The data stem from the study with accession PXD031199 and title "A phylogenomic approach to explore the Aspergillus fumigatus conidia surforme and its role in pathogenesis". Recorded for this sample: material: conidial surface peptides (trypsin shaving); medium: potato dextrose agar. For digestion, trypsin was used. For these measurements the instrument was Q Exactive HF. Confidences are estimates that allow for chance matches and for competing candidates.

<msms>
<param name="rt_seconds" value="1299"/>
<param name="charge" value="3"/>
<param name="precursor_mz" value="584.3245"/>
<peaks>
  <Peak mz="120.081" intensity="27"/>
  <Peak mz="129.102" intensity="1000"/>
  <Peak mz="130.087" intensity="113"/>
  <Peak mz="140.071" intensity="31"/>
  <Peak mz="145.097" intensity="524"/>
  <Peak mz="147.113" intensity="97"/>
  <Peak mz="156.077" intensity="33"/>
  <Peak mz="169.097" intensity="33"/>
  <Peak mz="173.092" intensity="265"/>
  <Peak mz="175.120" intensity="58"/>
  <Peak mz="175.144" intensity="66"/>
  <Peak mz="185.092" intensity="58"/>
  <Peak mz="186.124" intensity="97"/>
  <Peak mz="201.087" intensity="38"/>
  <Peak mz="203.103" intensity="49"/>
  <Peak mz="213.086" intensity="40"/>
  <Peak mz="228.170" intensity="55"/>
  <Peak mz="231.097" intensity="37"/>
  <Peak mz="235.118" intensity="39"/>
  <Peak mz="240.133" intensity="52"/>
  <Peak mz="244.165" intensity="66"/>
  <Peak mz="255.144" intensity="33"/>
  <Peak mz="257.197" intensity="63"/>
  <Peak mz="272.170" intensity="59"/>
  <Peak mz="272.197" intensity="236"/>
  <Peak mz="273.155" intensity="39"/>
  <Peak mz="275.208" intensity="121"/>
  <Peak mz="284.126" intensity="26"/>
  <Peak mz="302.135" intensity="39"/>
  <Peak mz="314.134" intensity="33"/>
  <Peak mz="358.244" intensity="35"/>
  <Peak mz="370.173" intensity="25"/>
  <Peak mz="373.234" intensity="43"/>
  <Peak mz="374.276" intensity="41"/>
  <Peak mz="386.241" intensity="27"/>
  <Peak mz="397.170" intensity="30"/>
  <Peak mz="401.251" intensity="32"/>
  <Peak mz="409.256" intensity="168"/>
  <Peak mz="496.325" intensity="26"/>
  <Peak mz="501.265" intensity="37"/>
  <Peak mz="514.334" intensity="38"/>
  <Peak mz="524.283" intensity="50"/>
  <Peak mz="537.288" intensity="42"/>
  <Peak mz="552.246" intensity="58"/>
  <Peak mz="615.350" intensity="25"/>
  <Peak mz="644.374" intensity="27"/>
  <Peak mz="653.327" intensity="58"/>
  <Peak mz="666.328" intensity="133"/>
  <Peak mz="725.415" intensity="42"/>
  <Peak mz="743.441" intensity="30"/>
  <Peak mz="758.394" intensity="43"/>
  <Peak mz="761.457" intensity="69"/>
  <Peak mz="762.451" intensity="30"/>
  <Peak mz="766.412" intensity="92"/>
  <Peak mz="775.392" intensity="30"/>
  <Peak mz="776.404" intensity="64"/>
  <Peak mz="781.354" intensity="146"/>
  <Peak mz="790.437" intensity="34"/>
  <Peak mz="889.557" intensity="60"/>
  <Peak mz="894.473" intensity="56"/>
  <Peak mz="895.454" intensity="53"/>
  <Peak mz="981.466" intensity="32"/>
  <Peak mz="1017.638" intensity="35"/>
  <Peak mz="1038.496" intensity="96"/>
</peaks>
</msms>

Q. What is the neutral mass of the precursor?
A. (m/z − 1.00728) × 3 = 1749.952 Da.

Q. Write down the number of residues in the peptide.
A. 16 residues in total.

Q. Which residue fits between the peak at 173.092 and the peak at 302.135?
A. With a residue mass of 129.043, glutamate (E) matches the gap of 129.043.

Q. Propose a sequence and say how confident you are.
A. TAETTTEKKSNSVVKK 99%

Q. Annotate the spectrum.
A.
y1-H2O	129.102
a2	145.097
b2	173.092
y2	275.208
y1-NH3	130.087
y1	147.113
y7	761.457
y2-H2O	257.197
y13^2+	725.415
y3	374.276
b3	302.135
y9	1017.638
y7-H2O	743.441
internal-EKK	386.241
b3-H2O	284.126

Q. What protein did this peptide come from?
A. 40S ribosomal protein S8 (ALT_8672, A0AAN6BM13, Aspergillus lentulus), residues 129 to 144; number of other genes with the same peptide: 2.

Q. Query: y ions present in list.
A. y1, y2, y3, y7, y9 and y13.

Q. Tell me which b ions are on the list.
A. b2 and b3.

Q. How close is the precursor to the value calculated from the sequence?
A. theoretical_mz=584.3230; error=+2.5 ppm.